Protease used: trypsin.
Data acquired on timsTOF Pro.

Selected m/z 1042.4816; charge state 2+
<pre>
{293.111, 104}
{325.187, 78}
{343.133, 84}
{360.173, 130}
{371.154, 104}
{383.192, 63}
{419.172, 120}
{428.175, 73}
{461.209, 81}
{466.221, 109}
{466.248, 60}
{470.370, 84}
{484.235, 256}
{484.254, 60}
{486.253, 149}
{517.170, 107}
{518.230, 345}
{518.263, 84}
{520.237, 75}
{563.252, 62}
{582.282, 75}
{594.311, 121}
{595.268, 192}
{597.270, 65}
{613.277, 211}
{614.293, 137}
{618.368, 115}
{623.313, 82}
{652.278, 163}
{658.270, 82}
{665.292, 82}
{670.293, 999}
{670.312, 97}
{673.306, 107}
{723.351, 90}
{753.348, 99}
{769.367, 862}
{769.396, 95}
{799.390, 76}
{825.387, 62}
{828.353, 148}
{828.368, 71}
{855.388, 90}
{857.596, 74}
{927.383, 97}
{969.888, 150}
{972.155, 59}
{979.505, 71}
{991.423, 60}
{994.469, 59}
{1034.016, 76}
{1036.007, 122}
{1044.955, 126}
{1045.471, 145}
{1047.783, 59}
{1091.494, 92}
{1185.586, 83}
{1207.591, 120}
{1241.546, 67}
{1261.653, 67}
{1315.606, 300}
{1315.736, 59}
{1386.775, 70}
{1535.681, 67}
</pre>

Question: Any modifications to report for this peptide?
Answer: Yes, specifically cyclisation to pyroglutamate on the N-terminus and carbamidomethylation on C17.

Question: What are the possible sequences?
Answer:
1. (pyro)-QLSATEGVPQVYYFGPC(cam)GK: 99%

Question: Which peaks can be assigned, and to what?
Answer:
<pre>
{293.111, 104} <?>
{325.187, 78} <int. VPQ>
{343.133, 84} <?>
{360.173, 130} <?>
{371.154, 104} <?>
{383.192, 63} <b4>
{419.172, 120} <?>
{428.175, 73} <?>
{461.209, 81} <y4>
{466.221, 109} <b5-H2O>
{466.248, 60} <?>
{470.370, 84} <?>
{484.235, 256} <b5>
{484.254, 60} <?>
{486.253, 149} <?>
{517.170, 107} <?>
{518.230, 345} <y5>
{518.263, 84} <?>
{520.237, 75} <?>
{563.252, 62} <?>
{582.282, 75} <?>
{594.311, 121} <?>
{595.268, 192} <b6-H2O>
{597.270, 65} <?>
{613.277, 211} <b6>
{614.293, 137} <?>
{618.368, 115} <?>
{623.313, 82} <?>
{652.278, 163} <b7-H2O>
{658.270, 82} <?>
{665.292, 82} <y6>
{670.293, 999} <?>
{670.312, 97} <b7>
{673.306, 107} <?>
{723.351, 90} <?>
{753.348, 99} <?>
{769.367, 862} <b8>
{769.396, 95} <?>
{799.390, 76} <?>
{825.387, 62} <?>
{828.353, 148} <?>
{828.368, 71} <y7>
{855.388, 90} <?>
{857.596, 74} <?>
{927.383, 97} <?>
{969.888, 150} <?>
{972.155, 59} <?>
{979.505, 71} <?>
{991.423, 60} <y8>
{994.469, 59} <b10>
{1034.016, 76} <?>
{1036.007, 122} <?>
{1044.955, 126} <?>
{1045.471, 145} <?>
{1047.783, 59} <?>
{1091.494, 92} <?>
{1185.586, 83} <?>
{1207.591, 120} <?>
{1241.546, 67} <?>
{1261.653, 67} <?>
{1315.606, 300} <y11>
{1315.736, 59} <?>
{1386.775, 70} <?>
{1535.681, 67} <?>
</pre>

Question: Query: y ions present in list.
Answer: y4, y5, y6, y7, y8 and y11.

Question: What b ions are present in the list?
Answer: b4, b5, b6, b7, b8 and b10.